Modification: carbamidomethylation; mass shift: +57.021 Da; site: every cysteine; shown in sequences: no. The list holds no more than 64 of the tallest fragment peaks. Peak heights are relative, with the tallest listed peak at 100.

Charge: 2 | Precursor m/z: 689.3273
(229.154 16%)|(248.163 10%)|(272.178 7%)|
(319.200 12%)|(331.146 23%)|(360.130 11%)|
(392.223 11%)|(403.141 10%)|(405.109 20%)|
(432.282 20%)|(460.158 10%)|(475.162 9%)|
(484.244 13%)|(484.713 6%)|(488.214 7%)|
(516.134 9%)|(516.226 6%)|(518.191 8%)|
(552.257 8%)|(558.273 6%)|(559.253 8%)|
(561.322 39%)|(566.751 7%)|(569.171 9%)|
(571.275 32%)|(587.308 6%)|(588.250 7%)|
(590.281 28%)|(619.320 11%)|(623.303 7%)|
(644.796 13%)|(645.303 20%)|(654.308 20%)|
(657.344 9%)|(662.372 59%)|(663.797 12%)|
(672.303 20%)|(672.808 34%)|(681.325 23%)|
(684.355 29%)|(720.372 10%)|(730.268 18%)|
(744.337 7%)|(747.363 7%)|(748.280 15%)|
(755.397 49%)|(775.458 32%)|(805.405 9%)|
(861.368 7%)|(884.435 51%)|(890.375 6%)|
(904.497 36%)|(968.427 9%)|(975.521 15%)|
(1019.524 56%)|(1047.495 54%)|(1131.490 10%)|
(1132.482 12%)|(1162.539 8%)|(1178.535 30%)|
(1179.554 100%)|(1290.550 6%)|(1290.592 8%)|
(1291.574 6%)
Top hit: AQMYEAISSSYK, 0.99
Modifications: none; Matched intensity: 27%; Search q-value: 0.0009; Order not shown by the fragments: A1-Q2, S9-K12
Peak annotations: y4 484.244; y5 571.275; y6 684.355; y7 755.397; y8 884.435; y9 1047.495; y10 1178.535; b3 331.146; y11-H2O^2+ 644.796; y11-H2O^2+ M+1 645.303

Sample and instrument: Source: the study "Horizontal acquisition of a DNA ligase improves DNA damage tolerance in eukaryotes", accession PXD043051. Sample: Adineta vaga. The sample: material: whole animal soluble protein extract. The protease used was trypsin. These spectra were measured on timsTOF Pro.